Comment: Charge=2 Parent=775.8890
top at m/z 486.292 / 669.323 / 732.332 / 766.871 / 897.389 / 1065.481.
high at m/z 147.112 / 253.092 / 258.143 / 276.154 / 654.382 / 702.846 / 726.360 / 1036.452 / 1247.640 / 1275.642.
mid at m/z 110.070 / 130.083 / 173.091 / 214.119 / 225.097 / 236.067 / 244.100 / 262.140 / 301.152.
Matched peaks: {"1065.48": "b10", "897.39": "b8", "766.87": "precursor-18^2+", "486.29": "y4", "654.38": "y6", "276.15": "y2", "147.11": "y1", "258.14": "y2-18", "214.12": "int. VN", "301.15": "int. VNS"}
Best candidate: C(+47.98)RVNSAAFPAPIEK, very low
Precursor neutral mass: 1549.763 Da

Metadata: For digestion, trypsin was used. Which instrument? LTQ Orbitrap Elite.